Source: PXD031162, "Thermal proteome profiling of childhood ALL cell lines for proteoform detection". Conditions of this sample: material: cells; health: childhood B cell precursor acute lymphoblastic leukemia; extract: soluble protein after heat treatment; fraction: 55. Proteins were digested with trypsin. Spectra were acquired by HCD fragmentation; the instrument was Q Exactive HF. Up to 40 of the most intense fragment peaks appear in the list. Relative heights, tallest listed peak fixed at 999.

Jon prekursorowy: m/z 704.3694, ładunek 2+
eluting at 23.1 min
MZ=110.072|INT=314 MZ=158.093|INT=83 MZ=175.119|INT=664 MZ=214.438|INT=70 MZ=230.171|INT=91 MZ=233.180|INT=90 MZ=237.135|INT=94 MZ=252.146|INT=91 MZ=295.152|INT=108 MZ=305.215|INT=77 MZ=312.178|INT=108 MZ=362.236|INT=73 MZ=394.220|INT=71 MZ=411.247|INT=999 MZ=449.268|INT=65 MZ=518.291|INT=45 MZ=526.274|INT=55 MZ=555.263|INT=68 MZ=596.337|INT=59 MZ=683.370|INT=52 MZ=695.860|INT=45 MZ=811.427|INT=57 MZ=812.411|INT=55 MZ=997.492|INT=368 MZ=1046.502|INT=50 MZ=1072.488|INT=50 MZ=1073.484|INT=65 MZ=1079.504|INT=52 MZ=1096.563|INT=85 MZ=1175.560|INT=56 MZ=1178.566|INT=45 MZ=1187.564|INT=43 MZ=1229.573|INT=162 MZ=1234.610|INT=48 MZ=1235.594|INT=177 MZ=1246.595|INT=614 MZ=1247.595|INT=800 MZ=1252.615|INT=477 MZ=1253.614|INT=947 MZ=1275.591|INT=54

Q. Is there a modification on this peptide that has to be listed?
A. Yes, the peptide carries a TMTpro tag on the N-terminus.

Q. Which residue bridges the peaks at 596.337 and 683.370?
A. Gap: 87.033 | Match: serine (S) | Residue mass: 87.032

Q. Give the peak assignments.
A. 175.119 y1 +R; 312.178 y2 +H; 411.247 y3 +V; 526.274 y4 +D; 1046.502 y9; 362.236 b1 +(tmtpro)-G; 449.268 b2 +S; 596.337 b3 +F; 683.370 b4 +S; 811.427 b5 +Q; 997.492 b7 +AD; 1096.563 b8 +V; 158.093 y1-17; 295.152 y2-17; 394.220 y3-17; 695.860 precursor-17^2; 237.135 VH internal; 110.072 Imm-H; 305.215 tag ion

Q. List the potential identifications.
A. (tmtpro)-GSFSQADVHR - 99%

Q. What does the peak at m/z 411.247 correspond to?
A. m/z 411.247 is identified as y3, representing the last 3 residues (VHR), charge 1+.